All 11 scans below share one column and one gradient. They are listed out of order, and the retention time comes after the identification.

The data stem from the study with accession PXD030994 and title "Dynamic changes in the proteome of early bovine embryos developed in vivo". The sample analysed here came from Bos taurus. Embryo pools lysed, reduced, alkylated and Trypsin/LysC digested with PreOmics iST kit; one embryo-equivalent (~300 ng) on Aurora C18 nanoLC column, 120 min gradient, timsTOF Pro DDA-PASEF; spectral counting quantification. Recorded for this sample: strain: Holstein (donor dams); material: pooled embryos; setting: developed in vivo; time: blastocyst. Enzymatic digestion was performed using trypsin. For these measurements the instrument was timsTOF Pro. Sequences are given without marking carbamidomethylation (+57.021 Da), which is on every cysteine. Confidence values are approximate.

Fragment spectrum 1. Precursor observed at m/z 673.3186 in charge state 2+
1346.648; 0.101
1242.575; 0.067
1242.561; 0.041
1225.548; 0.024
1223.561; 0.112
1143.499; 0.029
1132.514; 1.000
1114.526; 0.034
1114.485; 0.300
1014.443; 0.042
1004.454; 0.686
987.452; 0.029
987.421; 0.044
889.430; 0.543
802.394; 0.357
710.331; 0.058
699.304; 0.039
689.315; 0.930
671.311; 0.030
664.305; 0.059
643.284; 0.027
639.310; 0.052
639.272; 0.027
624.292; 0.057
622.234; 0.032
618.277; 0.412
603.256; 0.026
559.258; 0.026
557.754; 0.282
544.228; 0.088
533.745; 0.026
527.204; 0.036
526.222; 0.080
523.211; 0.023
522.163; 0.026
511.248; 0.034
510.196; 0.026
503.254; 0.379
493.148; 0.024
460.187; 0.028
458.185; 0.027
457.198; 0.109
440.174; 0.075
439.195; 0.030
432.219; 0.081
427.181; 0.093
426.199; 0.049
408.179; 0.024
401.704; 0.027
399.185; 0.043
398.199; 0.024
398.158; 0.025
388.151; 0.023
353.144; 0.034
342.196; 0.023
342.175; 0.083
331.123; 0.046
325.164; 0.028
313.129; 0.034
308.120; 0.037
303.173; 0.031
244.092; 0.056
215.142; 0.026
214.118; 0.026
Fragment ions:
303.17 y(2) +QR
432.22 y(3) +E
503.25 y(4) +A
618.28 y(5) +D
689.32 y(6) +A
802.39 y(7) +I
401.70 y(7)^2
889.43 y(8) +S
1004.45 y(9) +D
1132.51 y(10) +Q
214.12 b(2) +NV
342.18 b(3) +Q
457.20 b(4) +D
544.23 b(5) +S
671.31 y(6)-H2O
987.42 y(9)-NH3
1114.49 y(10)-H2O
557.75 y(10)-H2O^2
439.20 b(4)-H2O
440.17 b(4)-NH3
526.22 b(5)-H2O
527.20 b(5)-NH3
639.31 b(6)-H2O
710.33 b(7)-H2O
664.31 precursor-H2O^2
244.09 int(QD)
331.12 int(QDS)
Likeliest peptide: NVQDSIADAEQR
Estimated confidence: 99%
Retention time: 27.6 min

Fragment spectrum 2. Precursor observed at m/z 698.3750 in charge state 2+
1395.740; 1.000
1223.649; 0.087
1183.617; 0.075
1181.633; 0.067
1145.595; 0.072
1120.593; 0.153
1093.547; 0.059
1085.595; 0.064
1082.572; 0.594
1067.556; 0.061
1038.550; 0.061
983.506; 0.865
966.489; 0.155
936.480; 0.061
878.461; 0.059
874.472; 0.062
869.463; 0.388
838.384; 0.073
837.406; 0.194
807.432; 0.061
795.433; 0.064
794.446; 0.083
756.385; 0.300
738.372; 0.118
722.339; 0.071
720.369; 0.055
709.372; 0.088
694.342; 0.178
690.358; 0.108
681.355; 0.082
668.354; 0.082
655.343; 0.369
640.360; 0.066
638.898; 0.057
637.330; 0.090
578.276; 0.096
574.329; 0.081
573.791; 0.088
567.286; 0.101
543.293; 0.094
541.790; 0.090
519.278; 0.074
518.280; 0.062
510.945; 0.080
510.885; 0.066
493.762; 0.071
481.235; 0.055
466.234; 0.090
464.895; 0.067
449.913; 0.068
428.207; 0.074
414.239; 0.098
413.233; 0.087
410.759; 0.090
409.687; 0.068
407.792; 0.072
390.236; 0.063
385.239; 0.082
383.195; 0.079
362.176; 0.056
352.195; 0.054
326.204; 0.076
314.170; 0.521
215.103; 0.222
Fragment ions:
518.28 y(4)
655.34 y(5) +H
756.39 y(6) +T
869.46 y(7) +L
983.51 y(8) +N
1082.57 y(9) +V
541.79 y(9)^2
1181.63 y(10) +V
215.10 b(2) +DV
314.17 b(3) +V
413.23 b(4) +V
640.36 b(6) +NL
878.46 b(8) +TH
1120.59 b(10) +EL
637.33 y(5)-H2O
738.37 y(6)-H2O
966.49 y(8)-NH3
385.24 a(4)
1395.74 precursor
352.20 int(LTH)
466.23 int(NLTH)
481.24 int(LTHE)
Likeliest peptide: DVVVNLTHELEK
Estimated confidence: 99%
Retention time: 57.8 min

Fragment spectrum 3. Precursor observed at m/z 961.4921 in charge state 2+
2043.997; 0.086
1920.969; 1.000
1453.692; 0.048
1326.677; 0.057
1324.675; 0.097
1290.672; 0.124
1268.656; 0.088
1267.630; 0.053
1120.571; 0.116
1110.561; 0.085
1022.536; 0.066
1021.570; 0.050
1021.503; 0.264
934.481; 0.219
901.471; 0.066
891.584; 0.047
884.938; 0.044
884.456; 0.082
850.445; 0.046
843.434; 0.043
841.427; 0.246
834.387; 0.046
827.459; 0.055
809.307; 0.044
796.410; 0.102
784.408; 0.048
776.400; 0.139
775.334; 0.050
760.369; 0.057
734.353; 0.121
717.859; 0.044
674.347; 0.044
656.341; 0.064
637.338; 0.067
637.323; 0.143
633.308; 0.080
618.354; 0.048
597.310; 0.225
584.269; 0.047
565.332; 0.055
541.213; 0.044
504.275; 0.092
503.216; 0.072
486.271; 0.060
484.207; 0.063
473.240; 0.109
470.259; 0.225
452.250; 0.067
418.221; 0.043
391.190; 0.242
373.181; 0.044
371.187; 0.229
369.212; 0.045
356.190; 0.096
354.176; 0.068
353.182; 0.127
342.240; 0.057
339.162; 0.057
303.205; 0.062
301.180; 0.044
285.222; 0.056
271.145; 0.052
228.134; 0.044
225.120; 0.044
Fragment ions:
391.19 y(3) +SER
504.28 y(4) +L
633.31 y(5) +E
734.35 y(6) +T
934.48 y(8) +TV
1021.50 y(9) +S
1120.57 y(10) +V
1267.63 y(11) +F
1324.68 y(12) +G
776.40 y(14)^2 +VQ
371.19 b(3) +ELQ
470.26 b(4) +V
901.47 b(8)
373.18 y(3)-H2O
486.27 y(4)-H2O
717.86 y(13)-H2O^2
225.12 b(2)-H2O
353.18 b(3)-H2O
452.25 b(4)-H2O
637.34 b(6)-H2O
784.41 b(7)-H2O
884.46 b(8)-NH3
356.19 int(QVQ)
Likeliest peptide: ELQVQGFVSTVTELSER
Estimated confidence: 99%
Retention time: 93.4 min

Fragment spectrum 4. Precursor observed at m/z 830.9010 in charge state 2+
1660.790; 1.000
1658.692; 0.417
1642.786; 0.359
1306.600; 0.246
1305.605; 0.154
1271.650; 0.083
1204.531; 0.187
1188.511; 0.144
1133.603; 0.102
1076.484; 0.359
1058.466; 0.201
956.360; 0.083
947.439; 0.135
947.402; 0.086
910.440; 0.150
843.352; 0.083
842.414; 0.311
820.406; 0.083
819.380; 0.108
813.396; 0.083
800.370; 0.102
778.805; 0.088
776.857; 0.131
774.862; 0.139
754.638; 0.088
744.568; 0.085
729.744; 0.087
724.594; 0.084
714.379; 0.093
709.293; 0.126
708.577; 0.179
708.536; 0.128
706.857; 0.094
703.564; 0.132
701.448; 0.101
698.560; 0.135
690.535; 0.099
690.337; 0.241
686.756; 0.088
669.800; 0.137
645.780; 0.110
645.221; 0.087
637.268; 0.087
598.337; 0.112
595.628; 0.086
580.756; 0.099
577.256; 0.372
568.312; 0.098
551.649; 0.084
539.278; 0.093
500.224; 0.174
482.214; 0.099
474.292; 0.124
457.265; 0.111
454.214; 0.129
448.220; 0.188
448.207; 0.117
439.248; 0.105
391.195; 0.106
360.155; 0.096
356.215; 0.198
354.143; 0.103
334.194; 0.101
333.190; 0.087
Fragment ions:
333.19 y(2) +WK
448.22 y(3) +D
577.26 y(4) +E
690.34 y(5) +I
819.38 y(6) +E
947.44 y(7) +Q
1076.48 y(8) +E
1204.53 y(9) +Q
1305.61 y(10) +T
356.22 b(3) +LLE
457.27 b(4) +T
842.41 b(7) +QEQ
1058.47 y(8)-H2O
709.29 y(11)-NH3^2
439.25 b(4)-H2O
1660.79 precursor
Likeliest peptide: LLETQEQEIEDWK
Estimated confidence: 99%
Retention time: 60.5 min

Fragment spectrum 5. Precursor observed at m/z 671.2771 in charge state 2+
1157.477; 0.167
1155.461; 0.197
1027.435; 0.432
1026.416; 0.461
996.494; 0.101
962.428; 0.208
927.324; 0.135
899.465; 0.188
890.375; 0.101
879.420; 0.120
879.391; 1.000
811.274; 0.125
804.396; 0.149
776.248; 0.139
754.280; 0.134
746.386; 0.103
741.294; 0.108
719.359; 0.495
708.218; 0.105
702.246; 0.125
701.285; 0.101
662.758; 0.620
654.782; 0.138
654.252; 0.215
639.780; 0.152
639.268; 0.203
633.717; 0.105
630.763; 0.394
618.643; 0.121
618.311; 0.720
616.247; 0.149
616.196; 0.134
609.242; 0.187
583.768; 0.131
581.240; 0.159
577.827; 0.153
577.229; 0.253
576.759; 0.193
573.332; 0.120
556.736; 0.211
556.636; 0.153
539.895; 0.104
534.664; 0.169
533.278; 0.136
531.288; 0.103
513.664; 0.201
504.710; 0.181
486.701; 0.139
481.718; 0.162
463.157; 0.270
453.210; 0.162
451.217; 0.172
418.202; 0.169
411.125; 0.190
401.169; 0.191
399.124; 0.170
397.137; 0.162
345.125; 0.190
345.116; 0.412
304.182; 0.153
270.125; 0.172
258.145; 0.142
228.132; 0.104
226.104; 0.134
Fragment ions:
418.20 y(3) +DQR
531.29 y(4) +I
618.31 y(5) +S
719.36 y(6) +T
879.39 y(7) +C
1026.42 y(8) +M[Oxidation]
1155.46 y(9) +E
463.16 b(3) +WEM[Oxidation]
811.27 b(6) +CTS
401.17 y(3)-NH3
962.43 y(8)-CH4SO
504.71 y(8)-H2O^2
662.76 precursor-NH3^2
Likeliest peptide: WEM[Oxidation]CTSIDQR
Estimated confidence: 99%
Retention time: 25.3 min

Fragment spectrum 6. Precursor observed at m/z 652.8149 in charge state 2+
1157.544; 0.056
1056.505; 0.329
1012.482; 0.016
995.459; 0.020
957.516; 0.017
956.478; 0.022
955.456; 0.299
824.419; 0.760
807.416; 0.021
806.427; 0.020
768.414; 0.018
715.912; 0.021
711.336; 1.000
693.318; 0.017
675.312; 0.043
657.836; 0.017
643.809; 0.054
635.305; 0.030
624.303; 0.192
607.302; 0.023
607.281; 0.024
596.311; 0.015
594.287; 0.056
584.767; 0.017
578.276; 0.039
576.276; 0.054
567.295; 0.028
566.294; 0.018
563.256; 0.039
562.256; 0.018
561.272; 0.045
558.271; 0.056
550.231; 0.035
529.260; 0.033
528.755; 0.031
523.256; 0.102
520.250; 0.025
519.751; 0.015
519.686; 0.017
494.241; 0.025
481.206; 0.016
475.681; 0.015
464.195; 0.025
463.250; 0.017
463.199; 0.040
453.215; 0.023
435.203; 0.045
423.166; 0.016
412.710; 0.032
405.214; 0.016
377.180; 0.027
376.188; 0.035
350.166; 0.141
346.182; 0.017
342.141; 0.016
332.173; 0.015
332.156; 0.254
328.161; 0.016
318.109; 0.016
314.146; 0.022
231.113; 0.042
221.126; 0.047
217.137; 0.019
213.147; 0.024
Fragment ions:
376.19 y(3) +SNR
523.26 y(4) +F
624.30 y(5) +T
711.34 y(6) +S
824.42 y(7) +L
412.71 y(7)^2
955.46 y(8) +M
1056.51 y(9) +T
528.76 y(9)^2
1157.54 y(10) +T
350.17 b(3) +FTT
481.21 b(4) +M
594.29 b(5) +L
607.28 y(5)-NH3
693.32 y(6)-H2O
519.75 y(9)-H2O^2
520.25 y(9)-NH3^2
231.11 b(2)-H2O
332.16 b(3)-H2O
463.20 b(4)-H2O
576.28 b(5)-H2O
221.13 a(2)
566.29 a(5)
643.81 precursor-H2O^2
529.26 y(9)^2+i
Likeliest peptide: FTTMLSTFSNR
Estimated confidence: 99%
Retention time: 58.4 min

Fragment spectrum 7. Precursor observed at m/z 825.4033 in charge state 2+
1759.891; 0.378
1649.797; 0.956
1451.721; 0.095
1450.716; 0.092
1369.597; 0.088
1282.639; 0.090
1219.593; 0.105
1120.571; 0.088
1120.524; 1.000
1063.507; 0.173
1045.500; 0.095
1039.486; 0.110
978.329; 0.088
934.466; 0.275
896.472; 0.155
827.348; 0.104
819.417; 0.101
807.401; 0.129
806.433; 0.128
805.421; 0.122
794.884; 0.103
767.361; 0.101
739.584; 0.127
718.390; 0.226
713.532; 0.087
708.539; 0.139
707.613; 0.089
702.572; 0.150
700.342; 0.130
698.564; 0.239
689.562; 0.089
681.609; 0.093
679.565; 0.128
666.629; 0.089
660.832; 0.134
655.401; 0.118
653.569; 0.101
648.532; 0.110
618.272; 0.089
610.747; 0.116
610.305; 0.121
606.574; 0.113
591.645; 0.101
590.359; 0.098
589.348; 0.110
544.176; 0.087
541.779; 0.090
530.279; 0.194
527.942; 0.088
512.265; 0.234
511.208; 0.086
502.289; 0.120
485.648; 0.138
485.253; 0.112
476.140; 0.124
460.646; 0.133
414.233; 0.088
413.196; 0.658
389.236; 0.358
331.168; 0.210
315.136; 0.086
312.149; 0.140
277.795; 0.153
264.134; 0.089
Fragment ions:
389.24 y(3) +LEK
589.35 y(5) +SI
718.39 y(6) +E
805.42 y(7) +S
934.47 y(8) +E
1063.51 y(9) +E
1120.52 y(10) +G
1219.59 y(11) +V
610.31 y(11)^2
660.83 y(12)^2 +T
530.28 b(5)
1045.50 y(9)-H2O
767.36 y(14)-NH3^2
312.15 b(3)-H2O
413.20 b(4)-H2O
512.27 b(5)-H2O
1649.80 precursor
Likeliest peptide: VTETVGEESESILEK
Estimated confidence: 99%
Retention time: 46.3 min

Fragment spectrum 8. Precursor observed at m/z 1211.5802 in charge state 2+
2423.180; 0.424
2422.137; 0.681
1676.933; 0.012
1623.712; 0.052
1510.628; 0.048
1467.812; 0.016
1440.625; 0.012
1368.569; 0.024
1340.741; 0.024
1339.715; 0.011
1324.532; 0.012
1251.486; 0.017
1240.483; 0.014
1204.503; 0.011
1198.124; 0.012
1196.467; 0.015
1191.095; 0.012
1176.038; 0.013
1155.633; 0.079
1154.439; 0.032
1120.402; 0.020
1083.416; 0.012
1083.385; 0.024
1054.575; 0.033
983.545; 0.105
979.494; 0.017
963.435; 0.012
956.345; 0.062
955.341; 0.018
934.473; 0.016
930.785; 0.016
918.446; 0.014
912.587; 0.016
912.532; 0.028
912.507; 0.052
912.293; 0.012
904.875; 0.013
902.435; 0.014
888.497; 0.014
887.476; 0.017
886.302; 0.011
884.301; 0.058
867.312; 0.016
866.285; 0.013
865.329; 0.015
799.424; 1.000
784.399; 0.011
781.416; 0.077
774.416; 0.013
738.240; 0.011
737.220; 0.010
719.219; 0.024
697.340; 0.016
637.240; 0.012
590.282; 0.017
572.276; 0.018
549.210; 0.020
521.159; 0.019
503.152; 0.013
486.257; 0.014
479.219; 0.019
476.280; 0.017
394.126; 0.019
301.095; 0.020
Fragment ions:
476.28 y(4)
799.42 y(7) +PPE
912.51 y(8) +L
983.55 y(9) +A
1054.58 y(10) +A
1155.63 y(11) +T
1467.81 y(14) +QAL
1176.04 y(22)^2
521.16 b(5)
884.30 b(8) +SEF
955.34 b(9) +A
1083.42 b(10) +Q
1154.44 b(11) +A
1368.57 b(13) +LT
1510.63 b(15) +AA
1623.71 b(16) +L
781.42 y(7)-H2O
301.10 b(3)-H2O
503.15 b(5)-H2O
719.22 b(7)-H2O
866.29 b(8)-H2O
2422.14 precursor
Likeliest peptide: ASCSDSEFAQALTAALPPESLTR
Estimated confidence: 99%
Retention time: 85.5 min

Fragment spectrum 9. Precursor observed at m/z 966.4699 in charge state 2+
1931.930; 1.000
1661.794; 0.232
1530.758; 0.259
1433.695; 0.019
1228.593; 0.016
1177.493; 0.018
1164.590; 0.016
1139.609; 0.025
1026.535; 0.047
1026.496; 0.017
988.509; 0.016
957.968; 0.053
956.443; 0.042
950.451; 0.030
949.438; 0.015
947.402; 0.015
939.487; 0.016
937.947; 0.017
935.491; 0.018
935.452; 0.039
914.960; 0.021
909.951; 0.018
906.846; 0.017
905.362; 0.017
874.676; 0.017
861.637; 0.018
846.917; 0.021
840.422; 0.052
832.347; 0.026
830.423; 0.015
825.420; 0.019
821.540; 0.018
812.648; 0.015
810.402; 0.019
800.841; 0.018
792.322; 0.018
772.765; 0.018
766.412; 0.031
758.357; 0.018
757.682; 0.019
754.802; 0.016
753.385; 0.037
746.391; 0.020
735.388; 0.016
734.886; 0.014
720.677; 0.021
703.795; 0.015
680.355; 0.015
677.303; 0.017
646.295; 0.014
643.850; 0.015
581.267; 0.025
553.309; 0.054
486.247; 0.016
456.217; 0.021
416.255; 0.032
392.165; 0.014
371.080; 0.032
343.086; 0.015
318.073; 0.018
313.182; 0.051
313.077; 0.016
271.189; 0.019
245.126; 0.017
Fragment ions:
416.26 y(3) +LQR
553.31 y(4) +H
753.39 y(6) +AE
840.42 y(7) +S
939.49 y(8) +V
1026.54 y(9) +S
1139.61 y(10) +L
1433.70 y(12) +FM[Oxidation]
1530.76 y(13) +P
1661.79 y(14) +M
646.30 b(6)
735.39 y(6)-H2O
957.97 precursor-NH3^2
1931.93 precursor
Likeliest peptide: NGVMPFM[Oxidation]LSVSAEHLQR
Estimated confidence: 99%
Retention time: 66.9 min

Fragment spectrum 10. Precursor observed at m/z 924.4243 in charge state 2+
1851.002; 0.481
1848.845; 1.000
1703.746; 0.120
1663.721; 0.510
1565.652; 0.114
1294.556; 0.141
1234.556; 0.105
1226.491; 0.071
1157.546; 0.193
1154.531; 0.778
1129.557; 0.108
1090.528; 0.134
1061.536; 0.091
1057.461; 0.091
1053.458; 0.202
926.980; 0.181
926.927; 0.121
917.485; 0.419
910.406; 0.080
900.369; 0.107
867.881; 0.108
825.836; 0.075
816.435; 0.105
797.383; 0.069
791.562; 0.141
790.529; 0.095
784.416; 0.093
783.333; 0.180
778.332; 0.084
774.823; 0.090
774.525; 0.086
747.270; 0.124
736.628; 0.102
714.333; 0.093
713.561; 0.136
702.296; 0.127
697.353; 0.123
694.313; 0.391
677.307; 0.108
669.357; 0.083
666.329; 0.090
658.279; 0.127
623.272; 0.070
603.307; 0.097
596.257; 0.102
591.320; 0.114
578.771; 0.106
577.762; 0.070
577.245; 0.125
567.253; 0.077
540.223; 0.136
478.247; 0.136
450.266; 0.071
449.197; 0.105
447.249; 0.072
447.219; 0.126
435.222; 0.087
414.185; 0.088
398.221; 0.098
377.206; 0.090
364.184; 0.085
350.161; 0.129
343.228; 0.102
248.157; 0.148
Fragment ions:
248.16 y(2) +TK
377.21 y(3) +E
478.25 y(4) +T
591.32 y(5) +I
910.41 y(8) +DGM[Oxidation]
1057.46 y(9) +F
1154.53 y(10) +P
577.76 y(10)^2
1663.72 y(14)
867.88 y(15)^2 +A
447.25 b(4)
694.31 b(6) +SC
1053.46 b(9) +PFD
1090.53 y(10)-CH4SO
Likeliest peptide: IAVYSCPFDGM[Oxidation]ITETK
Estimated confidence: 99%
Retention time: 61.0 min

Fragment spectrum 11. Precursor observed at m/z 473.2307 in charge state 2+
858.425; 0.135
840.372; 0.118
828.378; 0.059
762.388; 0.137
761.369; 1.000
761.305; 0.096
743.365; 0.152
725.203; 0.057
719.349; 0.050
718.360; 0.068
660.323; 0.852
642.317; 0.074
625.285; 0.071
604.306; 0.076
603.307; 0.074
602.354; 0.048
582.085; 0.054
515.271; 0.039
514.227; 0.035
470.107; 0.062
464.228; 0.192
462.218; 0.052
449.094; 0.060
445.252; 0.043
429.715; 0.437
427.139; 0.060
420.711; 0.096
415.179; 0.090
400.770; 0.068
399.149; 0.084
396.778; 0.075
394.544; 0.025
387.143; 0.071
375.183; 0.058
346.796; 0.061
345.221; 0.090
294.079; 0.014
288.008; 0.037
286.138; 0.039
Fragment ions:
345.22 y(3) +AVR
603.31 y(5) +EE
660.32 y(6) +G
761.37 y(7) +T
858.43 y(8) +P
429.72 y(8)^2
286.14 b(3) +SPT
642.32 y(6)-H2O
743.37 y(7)-H2O
420.71 y(8)-H2O^2
464.23 precursor-H2O^2
Likeliest peptide: SPTGEEAVR
Estimated confidence: 99%
Retention time: 3.1 min